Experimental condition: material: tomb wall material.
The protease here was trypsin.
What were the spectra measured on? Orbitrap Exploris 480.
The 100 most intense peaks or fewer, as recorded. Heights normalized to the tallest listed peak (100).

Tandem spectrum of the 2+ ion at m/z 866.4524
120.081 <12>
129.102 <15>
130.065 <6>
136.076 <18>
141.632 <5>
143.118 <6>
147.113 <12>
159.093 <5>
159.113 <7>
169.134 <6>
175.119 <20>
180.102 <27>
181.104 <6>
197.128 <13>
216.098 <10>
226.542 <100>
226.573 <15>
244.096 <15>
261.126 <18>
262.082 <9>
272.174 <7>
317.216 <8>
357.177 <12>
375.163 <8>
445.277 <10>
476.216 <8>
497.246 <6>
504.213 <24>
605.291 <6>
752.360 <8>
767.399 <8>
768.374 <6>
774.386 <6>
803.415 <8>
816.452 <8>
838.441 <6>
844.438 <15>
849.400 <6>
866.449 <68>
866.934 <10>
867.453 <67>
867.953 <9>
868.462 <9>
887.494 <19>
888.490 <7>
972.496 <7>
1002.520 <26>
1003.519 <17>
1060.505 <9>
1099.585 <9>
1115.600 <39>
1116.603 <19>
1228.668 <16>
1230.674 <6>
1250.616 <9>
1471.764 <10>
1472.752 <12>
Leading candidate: LM[Oxidation]NEILDASNGLGAAVK (confidence 0.75); or LM[Oxidation]NELLDASNGLGAAVK (confidence 0.25)
I/L variants: identical fragment masses.
Explained peaks, assuming the first: 129.102 [y1-H2O]; 147.113 [y1]; 197.128 [b2-CH4SO]; 261.126 [b2]; 317.216 [y3]; 357.177 [int. NEI]; 375.163 [b3]; 445.277 [y5]; 476.216 [a4]; 504.213 [b4]; 816.452 [y9]; 866.449 [parent^2]; 887.494 [y10]; 888.490 [y10 M+1]; 1002.520 [y11]; 1003.519 [y11 M+1]; 1115.600 [y12]; 1116.603 [y12 M+1]; 1228.668 [y13]; 1471.764 [y15]